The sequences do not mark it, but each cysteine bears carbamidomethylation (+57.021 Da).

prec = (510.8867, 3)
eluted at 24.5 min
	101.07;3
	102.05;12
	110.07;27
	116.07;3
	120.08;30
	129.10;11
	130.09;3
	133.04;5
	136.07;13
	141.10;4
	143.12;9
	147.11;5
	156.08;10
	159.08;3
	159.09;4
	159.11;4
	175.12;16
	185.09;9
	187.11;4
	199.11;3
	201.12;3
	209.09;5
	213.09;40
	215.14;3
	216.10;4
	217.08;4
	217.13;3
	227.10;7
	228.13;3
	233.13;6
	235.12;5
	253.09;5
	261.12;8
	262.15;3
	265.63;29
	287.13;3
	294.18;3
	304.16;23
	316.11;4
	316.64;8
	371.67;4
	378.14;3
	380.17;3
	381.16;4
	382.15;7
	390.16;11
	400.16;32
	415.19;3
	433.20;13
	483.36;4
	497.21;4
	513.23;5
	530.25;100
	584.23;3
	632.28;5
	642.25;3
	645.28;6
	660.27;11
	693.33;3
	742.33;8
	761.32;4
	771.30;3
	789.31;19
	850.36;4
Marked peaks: 175.12 y1 +R, 304.16 y2 +E, 433.20 y3 +E, 530.25 y4 +P, 265.63 y4++, 645.28 y5 +D, 742.33 y6 +P, 371.67 y6++, 400.16 b3 +FDH, 497.21 b4 +P, 660.27 b5 +Y, 789.31 b6 +E, 287.13 y2-NH3, 415.19 y3-H2O, 513.23 y4-NH3, 382.15 b3-H2O, 771.30 b6-H2O, 632.28 a5, 761.32 a6, 185.09 int PD-CO, 199.11 int EP-CO, 209.09 int EP-H2O, 213.09 int PD, 227.10 int EP, 233.13 int PY-CO, 235.12 int HP, 253.09 int DH, 261.12 int PY, 390.16 int PYE, 102.05 Imm-E, 110.07 Imm-H, 120.08 Imm-F, 136.07 Imm-Y
Match: FDHPYEPDPEER
Confidence in the match: 0.99
Elemental formula: C68H91N17O24
Monoisotopic mass: 1529.6423 Da
Precursor mass error: -2.6 ppm
Backbone bonds with an ion: 9 of 11
Observed mass: 1529.638 Da
Specificity: one end was not made by the enzyme
Stretches of unproven order: F1-H3

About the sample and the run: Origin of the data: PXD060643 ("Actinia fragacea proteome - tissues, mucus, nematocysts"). In terms of species, the sample is from Actinia fragacea. Experimental condition: extract: SDT buffer protein extract, trypsin digest. Cleaved with trypsin. Spectra from Q Exactive HF, fragmentation method HCD.